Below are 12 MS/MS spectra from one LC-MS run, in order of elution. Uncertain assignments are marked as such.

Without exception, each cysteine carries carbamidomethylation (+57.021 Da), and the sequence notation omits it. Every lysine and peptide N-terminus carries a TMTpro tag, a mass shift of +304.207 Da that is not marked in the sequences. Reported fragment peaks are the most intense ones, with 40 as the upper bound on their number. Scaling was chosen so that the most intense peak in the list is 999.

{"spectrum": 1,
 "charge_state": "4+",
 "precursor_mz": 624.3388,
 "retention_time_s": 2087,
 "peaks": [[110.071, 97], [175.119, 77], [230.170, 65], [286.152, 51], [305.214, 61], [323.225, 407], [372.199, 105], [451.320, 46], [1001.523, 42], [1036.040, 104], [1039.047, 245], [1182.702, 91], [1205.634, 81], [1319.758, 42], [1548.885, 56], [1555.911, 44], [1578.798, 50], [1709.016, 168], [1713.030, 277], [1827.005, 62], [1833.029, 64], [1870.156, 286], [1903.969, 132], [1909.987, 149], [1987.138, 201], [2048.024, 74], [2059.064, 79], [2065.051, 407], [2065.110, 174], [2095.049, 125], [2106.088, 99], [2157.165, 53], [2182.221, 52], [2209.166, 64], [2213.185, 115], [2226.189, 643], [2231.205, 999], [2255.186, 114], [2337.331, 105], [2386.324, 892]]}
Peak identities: -
Proposed sequence: no peptide assigned

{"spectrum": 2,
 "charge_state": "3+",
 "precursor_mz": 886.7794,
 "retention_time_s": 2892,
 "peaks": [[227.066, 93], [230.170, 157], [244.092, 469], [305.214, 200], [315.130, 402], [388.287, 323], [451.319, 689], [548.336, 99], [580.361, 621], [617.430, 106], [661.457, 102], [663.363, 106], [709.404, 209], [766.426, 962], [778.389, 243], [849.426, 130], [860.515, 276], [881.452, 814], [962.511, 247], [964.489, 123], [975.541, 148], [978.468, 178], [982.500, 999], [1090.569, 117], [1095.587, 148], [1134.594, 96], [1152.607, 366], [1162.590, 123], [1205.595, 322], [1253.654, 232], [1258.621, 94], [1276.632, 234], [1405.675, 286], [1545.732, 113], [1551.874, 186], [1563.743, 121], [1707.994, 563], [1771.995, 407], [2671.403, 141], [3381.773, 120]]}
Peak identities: -
Proposed sequence: no reliable match

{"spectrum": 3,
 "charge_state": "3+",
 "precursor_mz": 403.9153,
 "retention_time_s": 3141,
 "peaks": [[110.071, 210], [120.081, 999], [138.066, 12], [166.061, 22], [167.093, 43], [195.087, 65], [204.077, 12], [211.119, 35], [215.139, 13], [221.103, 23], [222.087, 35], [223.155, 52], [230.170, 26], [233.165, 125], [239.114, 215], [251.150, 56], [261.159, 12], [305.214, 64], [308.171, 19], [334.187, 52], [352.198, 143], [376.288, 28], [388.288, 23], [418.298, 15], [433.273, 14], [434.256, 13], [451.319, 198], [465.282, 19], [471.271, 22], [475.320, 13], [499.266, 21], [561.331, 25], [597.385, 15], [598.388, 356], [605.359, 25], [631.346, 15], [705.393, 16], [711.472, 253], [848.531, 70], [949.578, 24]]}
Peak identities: -
Proposed sequence: unassigned

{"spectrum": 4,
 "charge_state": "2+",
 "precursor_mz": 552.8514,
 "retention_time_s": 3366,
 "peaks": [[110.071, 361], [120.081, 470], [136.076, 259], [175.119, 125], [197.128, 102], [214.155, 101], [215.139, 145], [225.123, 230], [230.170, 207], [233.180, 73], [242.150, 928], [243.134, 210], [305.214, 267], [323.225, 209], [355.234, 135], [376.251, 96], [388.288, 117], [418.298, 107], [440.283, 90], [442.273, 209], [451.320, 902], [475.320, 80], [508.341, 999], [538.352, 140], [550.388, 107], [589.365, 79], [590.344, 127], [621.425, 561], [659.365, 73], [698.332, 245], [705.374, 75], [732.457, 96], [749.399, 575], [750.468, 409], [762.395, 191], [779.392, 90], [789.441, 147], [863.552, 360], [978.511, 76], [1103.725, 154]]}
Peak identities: -
Proposed sequence: not identified

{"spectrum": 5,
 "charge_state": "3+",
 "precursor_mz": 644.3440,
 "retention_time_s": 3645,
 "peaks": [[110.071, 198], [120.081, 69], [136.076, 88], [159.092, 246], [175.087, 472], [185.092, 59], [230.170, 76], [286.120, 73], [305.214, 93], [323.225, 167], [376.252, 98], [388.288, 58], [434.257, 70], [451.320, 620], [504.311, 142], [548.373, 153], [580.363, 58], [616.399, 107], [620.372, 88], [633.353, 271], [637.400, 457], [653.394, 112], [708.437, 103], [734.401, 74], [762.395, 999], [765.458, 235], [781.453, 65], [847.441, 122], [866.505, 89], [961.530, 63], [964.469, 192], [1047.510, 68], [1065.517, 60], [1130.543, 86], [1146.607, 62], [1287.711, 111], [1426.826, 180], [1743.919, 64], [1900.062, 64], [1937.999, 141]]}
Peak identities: -
Proposed sequence: no reliable match

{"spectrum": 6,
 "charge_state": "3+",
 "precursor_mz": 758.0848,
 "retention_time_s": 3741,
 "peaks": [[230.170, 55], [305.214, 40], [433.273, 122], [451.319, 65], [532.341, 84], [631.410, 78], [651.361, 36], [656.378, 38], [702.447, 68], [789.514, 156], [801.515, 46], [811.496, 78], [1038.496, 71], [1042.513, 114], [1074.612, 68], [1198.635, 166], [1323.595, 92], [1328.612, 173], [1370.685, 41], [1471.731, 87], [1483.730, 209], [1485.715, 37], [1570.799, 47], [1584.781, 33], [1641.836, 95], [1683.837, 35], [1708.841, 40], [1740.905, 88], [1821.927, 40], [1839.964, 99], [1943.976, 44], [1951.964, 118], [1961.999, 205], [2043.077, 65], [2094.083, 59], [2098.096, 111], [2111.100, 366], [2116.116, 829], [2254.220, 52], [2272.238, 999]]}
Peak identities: -
Proposed sequence: unknown

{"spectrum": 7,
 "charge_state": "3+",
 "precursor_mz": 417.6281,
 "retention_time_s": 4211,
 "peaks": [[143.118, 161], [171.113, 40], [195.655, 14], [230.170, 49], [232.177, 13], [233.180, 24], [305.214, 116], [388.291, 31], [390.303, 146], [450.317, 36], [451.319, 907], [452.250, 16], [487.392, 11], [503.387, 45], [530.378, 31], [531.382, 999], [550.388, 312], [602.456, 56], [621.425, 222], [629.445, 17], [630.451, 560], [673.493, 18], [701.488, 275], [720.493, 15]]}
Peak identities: -
Proposed sequence: none found

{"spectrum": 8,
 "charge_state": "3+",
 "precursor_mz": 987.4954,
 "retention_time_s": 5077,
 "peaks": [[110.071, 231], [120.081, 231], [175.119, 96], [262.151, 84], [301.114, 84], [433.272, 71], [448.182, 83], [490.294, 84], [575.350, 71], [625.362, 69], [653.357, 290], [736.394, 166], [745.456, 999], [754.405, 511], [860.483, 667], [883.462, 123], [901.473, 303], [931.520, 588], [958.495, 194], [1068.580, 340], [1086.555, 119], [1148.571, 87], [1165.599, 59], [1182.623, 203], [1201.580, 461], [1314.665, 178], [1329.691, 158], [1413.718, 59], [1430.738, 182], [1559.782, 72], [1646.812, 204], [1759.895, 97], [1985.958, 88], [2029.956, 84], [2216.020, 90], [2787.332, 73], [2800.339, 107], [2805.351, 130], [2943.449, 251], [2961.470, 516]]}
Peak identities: -
Proposed sequence: no reliable match

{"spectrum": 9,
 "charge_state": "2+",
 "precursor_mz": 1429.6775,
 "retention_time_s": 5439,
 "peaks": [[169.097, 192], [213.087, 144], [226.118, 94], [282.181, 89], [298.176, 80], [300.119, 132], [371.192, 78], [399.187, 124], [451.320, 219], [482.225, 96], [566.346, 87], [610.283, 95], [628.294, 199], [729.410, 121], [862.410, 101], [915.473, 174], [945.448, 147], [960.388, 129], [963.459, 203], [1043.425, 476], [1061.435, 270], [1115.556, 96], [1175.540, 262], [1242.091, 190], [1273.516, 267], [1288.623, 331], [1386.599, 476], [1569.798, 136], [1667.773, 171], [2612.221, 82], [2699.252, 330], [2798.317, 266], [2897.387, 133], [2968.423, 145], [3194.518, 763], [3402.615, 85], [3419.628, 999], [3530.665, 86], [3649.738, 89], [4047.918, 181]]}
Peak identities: -
Proposed sequence: no confident match

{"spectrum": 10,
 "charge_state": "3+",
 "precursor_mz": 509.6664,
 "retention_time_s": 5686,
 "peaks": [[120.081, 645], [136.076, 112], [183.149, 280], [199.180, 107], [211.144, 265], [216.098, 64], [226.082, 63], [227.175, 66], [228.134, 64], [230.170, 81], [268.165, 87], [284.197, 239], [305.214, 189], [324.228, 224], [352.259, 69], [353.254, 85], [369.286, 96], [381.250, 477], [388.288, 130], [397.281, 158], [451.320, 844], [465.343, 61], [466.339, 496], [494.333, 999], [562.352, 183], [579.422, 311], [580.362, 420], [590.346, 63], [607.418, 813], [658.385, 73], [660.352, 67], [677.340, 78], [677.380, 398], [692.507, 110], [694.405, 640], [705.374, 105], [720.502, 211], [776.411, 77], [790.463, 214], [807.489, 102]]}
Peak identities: -
Proposed sequence: no confident match

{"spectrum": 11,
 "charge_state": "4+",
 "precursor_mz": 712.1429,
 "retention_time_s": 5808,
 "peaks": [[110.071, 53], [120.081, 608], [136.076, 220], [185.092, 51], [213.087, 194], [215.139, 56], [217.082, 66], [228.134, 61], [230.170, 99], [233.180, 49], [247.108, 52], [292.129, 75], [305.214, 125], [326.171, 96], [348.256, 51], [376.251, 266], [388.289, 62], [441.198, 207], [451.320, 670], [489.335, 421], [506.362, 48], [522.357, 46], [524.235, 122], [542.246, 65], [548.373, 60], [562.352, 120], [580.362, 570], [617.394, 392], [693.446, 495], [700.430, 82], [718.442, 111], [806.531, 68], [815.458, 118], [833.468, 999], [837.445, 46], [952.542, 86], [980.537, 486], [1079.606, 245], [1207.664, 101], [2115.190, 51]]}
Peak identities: -
Proposed sequence: no confident match

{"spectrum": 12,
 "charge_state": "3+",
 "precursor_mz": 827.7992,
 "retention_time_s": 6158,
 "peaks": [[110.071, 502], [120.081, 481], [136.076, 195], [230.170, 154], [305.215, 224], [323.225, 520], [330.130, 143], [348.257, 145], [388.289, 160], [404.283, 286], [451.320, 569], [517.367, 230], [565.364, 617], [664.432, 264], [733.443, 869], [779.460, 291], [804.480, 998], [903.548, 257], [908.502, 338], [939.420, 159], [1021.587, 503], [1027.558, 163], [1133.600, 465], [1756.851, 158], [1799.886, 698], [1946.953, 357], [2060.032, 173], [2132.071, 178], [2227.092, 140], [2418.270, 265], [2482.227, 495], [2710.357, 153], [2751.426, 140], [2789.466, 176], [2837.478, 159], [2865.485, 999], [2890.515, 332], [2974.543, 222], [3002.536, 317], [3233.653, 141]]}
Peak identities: -
Proposed sequence: unidentified

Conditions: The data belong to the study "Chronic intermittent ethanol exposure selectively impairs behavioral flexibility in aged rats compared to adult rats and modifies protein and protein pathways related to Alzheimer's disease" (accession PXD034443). organism=Rattus norvegicus. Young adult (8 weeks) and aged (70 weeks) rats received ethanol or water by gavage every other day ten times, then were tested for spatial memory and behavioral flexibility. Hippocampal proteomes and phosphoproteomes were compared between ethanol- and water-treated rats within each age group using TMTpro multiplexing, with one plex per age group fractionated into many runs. Recorded for this sample: material: hippocampus; time: young adult (8 weeks old at start); tmt mix: ethanol gavage and water gavage rats; fraction: 24. The peptides come from proteins digested with trypsin. Analysis was carried out on Q Exactive HF.